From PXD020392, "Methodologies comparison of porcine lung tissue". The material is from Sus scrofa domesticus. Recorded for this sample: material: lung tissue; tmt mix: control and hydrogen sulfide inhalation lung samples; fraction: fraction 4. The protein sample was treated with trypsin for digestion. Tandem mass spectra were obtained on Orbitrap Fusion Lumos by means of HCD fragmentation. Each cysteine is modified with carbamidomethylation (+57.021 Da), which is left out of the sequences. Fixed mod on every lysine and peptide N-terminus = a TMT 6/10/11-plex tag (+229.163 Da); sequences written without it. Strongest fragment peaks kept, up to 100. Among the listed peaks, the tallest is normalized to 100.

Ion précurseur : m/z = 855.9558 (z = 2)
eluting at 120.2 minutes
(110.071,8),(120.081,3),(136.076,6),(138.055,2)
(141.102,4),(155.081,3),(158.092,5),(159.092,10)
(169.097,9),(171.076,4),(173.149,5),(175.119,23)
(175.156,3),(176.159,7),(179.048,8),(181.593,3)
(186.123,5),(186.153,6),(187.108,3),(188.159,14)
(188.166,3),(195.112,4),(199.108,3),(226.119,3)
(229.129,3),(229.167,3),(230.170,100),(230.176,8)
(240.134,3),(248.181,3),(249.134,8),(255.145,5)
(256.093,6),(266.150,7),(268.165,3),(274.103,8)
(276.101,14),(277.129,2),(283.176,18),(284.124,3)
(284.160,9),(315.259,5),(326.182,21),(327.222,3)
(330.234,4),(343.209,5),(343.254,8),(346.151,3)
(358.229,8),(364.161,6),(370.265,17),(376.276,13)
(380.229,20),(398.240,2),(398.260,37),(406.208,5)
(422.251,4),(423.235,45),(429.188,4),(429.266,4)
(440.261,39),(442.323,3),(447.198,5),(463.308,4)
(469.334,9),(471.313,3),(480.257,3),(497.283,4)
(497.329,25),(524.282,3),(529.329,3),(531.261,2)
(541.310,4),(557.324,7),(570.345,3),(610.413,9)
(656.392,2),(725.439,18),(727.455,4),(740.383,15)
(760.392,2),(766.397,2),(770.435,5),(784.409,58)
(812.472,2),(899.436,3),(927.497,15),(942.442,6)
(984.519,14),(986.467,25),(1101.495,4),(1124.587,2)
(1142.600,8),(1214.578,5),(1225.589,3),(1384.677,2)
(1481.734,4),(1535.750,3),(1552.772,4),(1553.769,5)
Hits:
1. PAVLDSDGWTPPAR (99%)
Molecular formula: C74[13C]4H120N19[15N]O23
Calculated mass: 1709.8940 Da
Precursor mass error: +1.8 ppm
Matched intensity: 60%
Bond coverage: 12 of 13
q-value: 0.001
Precursor neutral mass: 1709.897 Da
Peak labels: 230.170 cleaved tag; 784.409 y(7); 423.235 y(4)-NH3; 440.261 y(4); 398.260 b(2); 497.329 b(3); 986.467 y(9); 175.119 y(1); 326.182 y(3)-NH3; 725.439 b(5); 370.265 a(2); 927.497 b(7); 984.519 b(8); 159.092 imm. W; 469.334 a(3); 610.413 b(4); 169.097 int(PA); 266.150 int(PPA); 1214.578 y(11); 343.209 y(3); 158.092 y(1)-NH3; 195.112 int(PP); 141.102 int(PA-CO); 1101.495 y(10); 422.251 y(4)-H2O; 541.310 y(5); 229.129 y(2)-NH3; 524.282 y(5)-NH3; 327.222 b(1); 199.108 int(TP); 899.436 y(8); 766.397 y(7)-H2O; 812.472 b(6); 1384.677 y(13)